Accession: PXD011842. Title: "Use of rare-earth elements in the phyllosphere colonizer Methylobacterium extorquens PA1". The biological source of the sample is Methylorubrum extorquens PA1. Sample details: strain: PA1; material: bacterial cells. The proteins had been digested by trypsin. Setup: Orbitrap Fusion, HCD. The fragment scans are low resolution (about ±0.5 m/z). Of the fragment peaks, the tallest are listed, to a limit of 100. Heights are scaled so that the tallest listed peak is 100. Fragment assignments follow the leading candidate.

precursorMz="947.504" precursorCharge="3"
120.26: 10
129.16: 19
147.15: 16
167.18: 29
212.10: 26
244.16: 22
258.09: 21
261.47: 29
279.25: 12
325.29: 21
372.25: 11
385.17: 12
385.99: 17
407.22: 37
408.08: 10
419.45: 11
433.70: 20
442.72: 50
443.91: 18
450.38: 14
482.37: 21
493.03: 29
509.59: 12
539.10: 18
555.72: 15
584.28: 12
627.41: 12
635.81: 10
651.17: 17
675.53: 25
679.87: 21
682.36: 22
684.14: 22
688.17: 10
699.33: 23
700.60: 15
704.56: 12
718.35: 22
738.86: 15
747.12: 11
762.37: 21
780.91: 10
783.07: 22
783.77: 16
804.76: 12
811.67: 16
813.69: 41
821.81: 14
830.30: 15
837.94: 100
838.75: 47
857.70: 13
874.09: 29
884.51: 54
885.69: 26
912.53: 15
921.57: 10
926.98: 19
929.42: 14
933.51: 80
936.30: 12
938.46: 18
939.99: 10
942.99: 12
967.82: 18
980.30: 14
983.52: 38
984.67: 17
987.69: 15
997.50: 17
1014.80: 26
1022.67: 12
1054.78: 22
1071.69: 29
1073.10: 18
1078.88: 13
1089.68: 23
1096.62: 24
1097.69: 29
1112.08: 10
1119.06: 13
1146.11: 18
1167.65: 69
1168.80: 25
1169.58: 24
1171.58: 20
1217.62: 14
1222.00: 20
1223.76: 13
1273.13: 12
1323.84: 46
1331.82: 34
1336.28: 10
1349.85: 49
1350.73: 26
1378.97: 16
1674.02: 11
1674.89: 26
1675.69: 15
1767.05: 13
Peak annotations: [(147.15, "y1"), (1349.85, "y11"), (675.53, "y11^2"), (1674.02, "y14"), (1014.80, "y18^2"), (1171.58, "y21^2"), (1222.00, "y22^2"), (1323.84, "y24^2"), (700.60, "b6"), (813.69, "b7"), (407.22, "b7^2"), (884.51, "b8"), (442.72, "b8^2"), (983.52, "b9"), (1096.62, "b10"), (1167.65, "b11"), (1378.97, "b13"), (987.69, "b18^2"), (1217.62, "b22^2"), (129.16, "y1-18"), (244.16, "y2-17"), (1331.82, "y11-18"), (682.36, "b6-18"), (167.18, "a1"), (120.26, "F immonium"), (885.69, "b8+i"), (984.67, "b9+i"), (1168.80, "b11+i"), (1350.73, "y11+i")]
Interpretation: [Carbamidomethyl]-HGFTSLLAVIAPNLPC[Carbamidomethyl]KPNTLMFNK 0.40; else anything else 0.60
Measured neutral mass: 2839.490 Da